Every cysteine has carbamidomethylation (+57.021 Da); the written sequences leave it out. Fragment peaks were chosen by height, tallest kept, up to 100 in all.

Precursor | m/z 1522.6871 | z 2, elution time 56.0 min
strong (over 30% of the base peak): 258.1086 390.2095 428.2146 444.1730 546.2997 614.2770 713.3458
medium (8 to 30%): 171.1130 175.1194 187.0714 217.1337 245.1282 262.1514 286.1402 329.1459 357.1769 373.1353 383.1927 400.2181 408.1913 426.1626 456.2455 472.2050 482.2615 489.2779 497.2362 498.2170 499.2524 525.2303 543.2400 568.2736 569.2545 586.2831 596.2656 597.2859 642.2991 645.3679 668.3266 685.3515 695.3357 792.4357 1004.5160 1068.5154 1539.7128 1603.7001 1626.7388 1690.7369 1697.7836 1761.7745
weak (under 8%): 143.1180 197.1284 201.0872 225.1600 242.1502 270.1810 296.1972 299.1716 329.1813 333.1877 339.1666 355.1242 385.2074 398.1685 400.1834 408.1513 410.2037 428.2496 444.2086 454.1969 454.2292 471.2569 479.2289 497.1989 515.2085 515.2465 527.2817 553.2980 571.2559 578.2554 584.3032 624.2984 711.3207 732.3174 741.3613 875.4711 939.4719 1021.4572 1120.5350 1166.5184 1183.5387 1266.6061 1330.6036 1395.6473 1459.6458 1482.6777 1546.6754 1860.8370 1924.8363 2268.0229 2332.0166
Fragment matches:
143.1180  a2
171.1130  b2
175.1194  y1
187.0714  internal GE
197.1284  internal VP
201.0872  internal EA
217.1337  internal PF-CO
242.1502  b3
245.1282  internal PF
258.1086  internal AGE
262.1514  y2
286.1402  internal ADV
299.1716  b4
329.1459  internal AGEA
333.1877  y3
357.1769  internal VAGE
373.1353  internal GEAD
383.1927  internal ADVP
390.2095  y4
398.1685  internal YYA
400.2181  a5
408.1913  internal PFY
410.2037  b5-H2O
428.2146  b5
471.2569  a6
489.2779  y5
499.2524  b6
546.2997  y6
571.2559  internal PFYY
586.2831  a7
596.2656  b7-H2O
614.2770  b7
645.3679  y7
685.3515  a8
695.3357  b8-H2O
713.3458  b8
792.4357  y8
875.4711  y9-CH4SO
939.4719  y9
1004.5160  y10-CH4SO
1068.5154  y10
1120.5350  b11
1166.5184  y21^2
1183.5387  y11
1266.6061  y12-CH4SO
1330.6036  y12
1395.6473  y13-CH4SO
1459.6458  y13
1482.6777  y14-CH4SO
1539.7128  y15-CH4SO
1546.6754  y14
1603.7001  y15
1626.7388  y16-CH4SO
1690.7369  y16
1697.7836  y17-CH4SO
1761.7745  y17
1860.8370  y18-CH4SO
1924.8363  y18
2268.0229  y21-CH4SO
2332.0166  y21
Candidates:
1. AVAGEADVPFYYASGSEFDEM[+15.9949]FVGVGASR 99%
Modifications: oxidation on M21 | Molecular formula: C136H194N32O46S | Share of listed intensity explained: 72% | Order taken from the database: A1-V2, P9-Y11

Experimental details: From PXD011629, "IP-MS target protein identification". Sample conditions: material: SDS-PAGE gel band of immunoprecipitate; treatment: immunoprecipitation with monoclonal antibody; extract: antibody pull-down, in-gel digest. The digest was prepared with trypsin. Fragmentation by HCD.